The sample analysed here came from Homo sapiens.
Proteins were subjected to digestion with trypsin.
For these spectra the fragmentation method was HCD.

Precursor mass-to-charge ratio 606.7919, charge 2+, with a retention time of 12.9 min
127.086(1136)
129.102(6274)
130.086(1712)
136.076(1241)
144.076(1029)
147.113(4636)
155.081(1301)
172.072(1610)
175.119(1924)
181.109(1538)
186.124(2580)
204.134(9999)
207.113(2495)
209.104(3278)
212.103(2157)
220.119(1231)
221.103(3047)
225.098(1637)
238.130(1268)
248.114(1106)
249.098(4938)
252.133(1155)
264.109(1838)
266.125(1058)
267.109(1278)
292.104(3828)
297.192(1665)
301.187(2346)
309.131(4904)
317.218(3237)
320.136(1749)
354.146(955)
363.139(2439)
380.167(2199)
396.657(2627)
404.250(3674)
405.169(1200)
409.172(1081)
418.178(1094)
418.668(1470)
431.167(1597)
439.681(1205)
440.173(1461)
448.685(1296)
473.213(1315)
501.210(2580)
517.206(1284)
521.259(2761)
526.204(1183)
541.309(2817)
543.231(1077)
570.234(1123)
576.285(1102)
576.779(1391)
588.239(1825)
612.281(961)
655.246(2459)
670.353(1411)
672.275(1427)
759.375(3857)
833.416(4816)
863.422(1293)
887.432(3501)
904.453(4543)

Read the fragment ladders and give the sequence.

Converting the precursor at m/z 606.7919 (2+) to neutral mass gives 1211.569 Da.

y series, read from the C-terminus, beginning at water plus a proton (19.018):
y1 147.113: +128.095 = K
y2 204.134: +57.021 = G
y3 317.218: +113.084 = L/I
y4 404.250: +87.032 = S
y5 541.309: +137.059 = H
y6 670.353: +129.044 = E
y7 833.416: +163.063 = Y
y8 904.453: +71.037 = A
Subtract the last y ion from the whole peptide (MH+): 308.12 = an open gap

b ladder (N-terminus first), start = proton (1.007):
b(n) 172.072: +171.065 = possibly G + N
b(n) 309.131: +137.059 = H
b(n) 380.167: +71.036 = A
b(n) 543.231: +163.064 = Y
b(n) 672.275: +129.044 = E

Partial sequence: [gap 171.065]HAYEHSLGK. Mass does not tell L from I, so L stands for either.

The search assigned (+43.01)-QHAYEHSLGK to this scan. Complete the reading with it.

171.065: (+43.01)-Q, 171.064 by calculation
Total: 1211.568 Da calculated, 1211.569 Da from the precursor.

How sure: almost certain
Fragment ions:
- y1-H2O+, 129.102
- y1-NH3+, 130.086
- imm. Y, 136.076
- a1+, 144.076
- y1+, 147.113
- b1+, 172.072
- HA-CO internal, 181.109
- y2-H2O+, 186.124
- y2+, 204.134
- HA internal, 209.104
- HS internal, 225.098
- EH-H2O internal, 249.098
- EH internal, 267.109
- b2-NH3+, 292.104
- b2+, 309.131
- y3+, 317.218
- b3-NH3+, 363.139
- b3+, 380.167
- b6-NH3++, 396.657
- y4+, 404.250
- b6++, 405.169
- b7-H2O++, 439.681
- b7-NH3++, 440.173
- b7++, 448.685
- HAYE internal, 501.210
- YEHS internal, 517.206
- y9++, 521.259
- b4-NH3+, 526.204
- y5+, 541.309
- b4+, 543.231
- b5-NH3+, 655.246
- y6+, 670.353
- b5+, 672.275
- y7+, 833.416
- y8-NH3+, 887.432
- y8+, 904.453